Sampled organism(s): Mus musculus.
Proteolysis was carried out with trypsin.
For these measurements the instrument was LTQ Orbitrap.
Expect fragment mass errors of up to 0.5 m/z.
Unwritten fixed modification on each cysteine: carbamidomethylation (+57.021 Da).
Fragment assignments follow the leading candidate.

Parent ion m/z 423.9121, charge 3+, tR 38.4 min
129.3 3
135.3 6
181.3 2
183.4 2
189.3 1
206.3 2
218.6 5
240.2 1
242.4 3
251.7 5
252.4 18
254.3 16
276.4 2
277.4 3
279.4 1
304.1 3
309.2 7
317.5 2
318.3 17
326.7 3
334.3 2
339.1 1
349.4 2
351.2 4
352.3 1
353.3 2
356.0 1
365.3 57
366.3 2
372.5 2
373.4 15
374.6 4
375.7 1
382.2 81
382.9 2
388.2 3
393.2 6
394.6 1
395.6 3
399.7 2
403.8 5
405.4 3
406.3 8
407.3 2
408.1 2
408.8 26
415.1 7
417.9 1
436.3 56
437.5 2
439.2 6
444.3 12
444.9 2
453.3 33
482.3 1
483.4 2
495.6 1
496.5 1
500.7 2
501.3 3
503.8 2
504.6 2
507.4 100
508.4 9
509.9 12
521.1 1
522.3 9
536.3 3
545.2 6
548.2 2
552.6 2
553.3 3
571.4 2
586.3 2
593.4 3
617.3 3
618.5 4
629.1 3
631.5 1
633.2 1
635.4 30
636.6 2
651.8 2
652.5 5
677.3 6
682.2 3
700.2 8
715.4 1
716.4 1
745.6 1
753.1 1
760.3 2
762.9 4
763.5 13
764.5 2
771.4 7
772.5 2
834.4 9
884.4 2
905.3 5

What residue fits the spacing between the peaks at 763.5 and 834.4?
Taking the difference yields 70.9, in agreement with alanine (A), residue mass 71.0.

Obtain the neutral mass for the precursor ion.
With 1.00728 as the proton mass, (m/z − 1.00728) × 3 = 1268.714 Da.

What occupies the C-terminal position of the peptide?
Arginine (R)

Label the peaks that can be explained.
252.4 = y2+ +AR(+6) | 365.3 = y3+ +L | 436.3 = y4+ +A | 507.4 = y5+ +A | 254.3 = y5++ | 635.4 = y6+ +Q | 503.8 = y9++ +EEL | 393.2 = b3+ +K(+6)EE | 522.3 = b4+ +E | 763.5 = b6+ +LQ | 382.2 = b6++ | 834.4 = b7+ +A | 453.3 = b8++ +A | 509.9 = b9++ +L | 373.4 = b6-H2O++ | 408.8 = b7-H2O++ | 444.3 = b8-H2O++ | 318.3 = b5++ or y6++ | 366.3 = y3+ M+1 | 437.5 = y4+ M+1 | 508.4 = y5+ M+1 | 636.6 = y6+ M+1 | 764.5 = b6+ M+1

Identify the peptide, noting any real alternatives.
#1 K(+6)EEELQAALAR(+6) (99%)